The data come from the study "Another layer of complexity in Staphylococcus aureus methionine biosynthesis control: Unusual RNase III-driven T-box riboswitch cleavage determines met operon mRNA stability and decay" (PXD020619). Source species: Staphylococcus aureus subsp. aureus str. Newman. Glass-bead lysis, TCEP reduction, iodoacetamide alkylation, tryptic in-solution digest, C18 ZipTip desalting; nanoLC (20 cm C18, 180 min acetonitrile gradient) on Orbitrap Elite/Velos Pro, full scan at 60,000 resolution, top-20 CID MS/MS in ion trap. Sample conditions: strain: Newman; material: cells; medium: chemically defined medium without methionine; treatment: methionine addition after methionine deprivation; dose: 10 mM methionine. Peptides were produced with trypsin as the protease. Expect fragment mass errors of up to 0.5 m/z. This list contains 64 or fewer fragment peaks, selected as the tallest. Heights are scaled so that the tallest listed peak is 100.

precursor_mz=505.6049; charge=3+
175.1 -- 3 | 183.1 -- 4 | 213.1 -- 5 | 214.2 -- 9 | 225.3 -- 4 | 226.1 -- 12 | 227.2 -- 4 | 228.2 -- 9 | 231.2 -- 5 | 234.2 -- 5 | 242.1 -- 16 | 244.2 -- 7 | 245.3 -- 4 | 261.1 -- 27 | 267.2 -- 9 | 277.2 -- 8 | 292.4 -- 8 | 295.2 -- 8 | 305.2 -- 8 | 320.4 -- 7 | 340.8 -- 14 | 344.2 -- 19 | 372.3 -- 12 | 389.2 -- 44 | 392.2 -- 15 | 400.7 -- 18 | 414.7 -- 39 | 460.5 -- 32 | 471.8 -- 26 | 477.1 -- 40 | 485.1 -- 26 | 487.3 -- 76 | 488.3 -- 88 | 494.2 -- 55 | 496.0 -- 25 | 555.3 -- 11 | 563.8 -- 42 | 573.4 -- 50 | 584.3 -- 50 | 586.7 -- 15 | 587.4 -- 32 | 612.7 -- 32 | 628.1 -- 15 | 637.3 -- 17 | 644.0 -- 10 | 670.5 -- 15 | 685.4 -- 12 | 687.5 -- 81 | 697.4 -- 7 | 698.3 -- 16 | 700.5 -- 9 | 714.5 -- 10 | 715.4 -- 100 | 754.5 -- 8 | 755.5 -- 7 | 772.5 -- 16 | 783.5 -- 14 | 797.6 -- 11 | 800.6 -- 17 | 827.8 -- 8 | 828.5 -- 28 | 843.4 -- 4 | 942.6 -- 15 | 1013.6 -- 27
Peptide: (cam)-LAVNEMLNAIQNK
Probability: 0.65
Not ruled out: anything else 0.35
Precursor neutral mass: 1513.793 Da
Marked peaks:
214.2 → a(2)
242.1 → b(2)
244.2 → y(2)-NH3
344.2 → y(6)++
372.3 → y(3)-NH3
389.2 → y(3)
400.7 → y(7)++
414.7 → b(7)++
471.8 → b(8)++
563.8 → b(10)++
573.4 → y(5)
584.3 → b(5)
628.1 → b(11)++
637.3 → y(11)++
670.5 → y(6)-NH3
687.5 → y(6)
697.4 → b(6)-H2O
698.3 → b(6)-NH3
715.4 → b(6)
783.5 → y(7)-NH3
800.6 → y(7)
828.5 → b(7)
942.6 → b(8)
1013.6 → b(9)